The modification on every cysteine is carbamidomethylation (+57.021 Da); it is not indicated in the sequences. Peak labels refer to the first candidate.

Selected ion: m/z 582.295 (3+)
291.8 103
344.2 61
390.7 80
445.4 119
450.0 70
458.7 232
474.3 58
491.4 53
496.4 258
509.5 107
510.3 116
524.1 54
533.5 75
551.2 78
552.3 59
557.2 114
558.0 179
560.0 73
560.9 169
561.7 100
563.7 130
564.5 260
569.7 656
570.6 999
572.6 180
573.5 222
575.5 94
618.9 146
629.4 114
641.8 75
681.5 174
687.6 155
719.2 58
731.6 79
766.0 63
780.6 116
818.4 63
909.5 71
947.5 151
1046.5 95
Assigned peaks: 445.4 is y3 +TYR[Label:13C(6)]; 291.8 is y4^2 +H; 681.5 is y5 +V; 780.6 is y6 +V; 390.7 is y6^2; 909.5 is y7 +E; 618.9 is y10^2 +NNV; 687.6 is y11^2 +H; 458.7 is y11^3; 509.5 is b4; 564.5 is y4-H2O; 491.4 is b4-H2O; 947.5 is b8-H2O; 474.3 is b8-H2O^2; 1046.5 is b9-H2O; 573.5 is b10-H2O^2
Candidate sequences:
* EEIHNNVEVVHTYR[Label:13C(6)] [0.99]
Mods: a heavy SILAC label on R14
Formula: C69[13C]6H115N23O25
Bond coverage: 7 of 13
Source protein: Protein NDRG1 (Ndrg1, Q62433)
Residues: 199-212
Measured neutral mass: 1743.863 Da
Order not fixed by the main ion series: E1-I3, N5-V7, T12-R14

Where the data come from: The specimen is from Mus musculus. Recorded for this sample: strain: TtT/GF; material: cultured cells; silac mix: vehicle (light) and SB431542 TGFβ receptor I inhibitor (heavy); fraction: fraction 11. Cleaved with trypsin. Instrument: LTQ Orbitrap. MS2 resolution: low (0.5 m/z tolerance).